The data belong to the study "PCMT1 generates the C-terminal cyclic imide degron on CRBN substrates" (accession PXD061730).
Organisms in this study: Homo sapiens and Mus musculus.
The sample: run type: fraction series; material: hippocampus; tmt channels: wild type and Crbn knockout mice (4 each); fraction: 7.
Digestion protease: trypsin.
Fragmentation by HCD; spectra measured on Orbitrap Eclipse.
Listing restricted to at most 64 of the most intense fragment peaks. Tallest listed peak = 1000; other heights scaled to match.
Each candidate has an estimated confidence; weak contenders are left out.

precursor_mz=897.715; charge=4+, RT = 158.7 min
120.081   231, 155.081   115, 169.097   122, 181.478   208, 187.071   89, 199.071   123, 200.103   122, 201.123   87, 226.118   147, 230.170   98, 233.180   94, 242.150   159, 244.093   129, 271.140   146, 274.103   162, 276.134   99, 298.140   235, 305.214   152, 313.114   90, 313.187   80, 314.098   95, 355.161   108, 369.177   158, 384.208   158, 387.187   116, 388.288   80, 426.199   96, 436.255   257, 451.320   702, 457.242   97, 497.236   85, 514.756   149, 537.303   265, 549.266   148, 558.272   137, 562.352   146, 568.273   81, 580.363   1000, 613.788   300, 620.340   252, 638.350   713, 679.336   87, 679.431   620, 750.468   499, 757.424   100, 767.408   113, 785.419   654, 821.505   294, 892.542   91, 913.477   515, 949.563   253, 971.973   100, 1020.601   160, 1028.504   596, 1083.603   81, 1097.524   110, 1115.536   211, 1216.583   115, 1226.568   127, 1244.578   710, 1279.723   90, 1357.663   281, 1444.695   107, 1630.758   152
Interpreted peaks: y2 = 580.363, b3 = 638.350, b8 = 1244.578, y1 = 451.320, b4 = 785.419, y3 = 679.431, b6 = 1028.504, b5 = 913.477, y4 = 750.468, y5 = 821.505, b9 = 1357.663, b2 = 537.303, b1 = 436.255, y7 = 949.563, b3-18 = 620.340, int. PAE = 298.140, Imm-F = 120.081, b7 = 1115.536, int. SGE = 274.103, y8 = 1020.601, int. LQ = 242.150, int. PAEA = 369.177, cleaved tag = 305.214, b12 = 1630.758, int. GPA = 226.118, int. QAA = 271.140, y2-18 = 562.352, int. QD = 244.093, b8-18 = 1226.568, int. PA = 169.097, int. QA = 200.103, int. ELSG = 387.187, a8 = 1216.583, int. GP = 155.081, b4-18 = 767.408, b7-18 = 1097.524, int. GPAE = 355.161, b10 = 1444.695, a4 = 757.424, int. FQ = 276.134, int. PAEAG = 426.199, y6 = 892.542, int. GE = 187.071, int. LS = 201.123, int. PAEAGA = 497.236, int. LQA = 313.187
Interpretation: (tmtpro)-MTTFQDSELSGELQAALSGPAEAGAAAVEK(tmtpro) (high, 99%)
PTMs: a TMTpro tag on the N-terminus and a TMTpro tag on K30 | Molecular formula: C142[13C]14H253N35[15N]4O54S | Share of listed intensity explained: 84% | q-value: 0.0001 | Protein: Caskin-1 (Caskin1, Q6P9K8) | Residues: 653-682 | Precursor neutral mass: 3586.831 Da | Order not fixed by the main ion series: G11-E12, L13-E22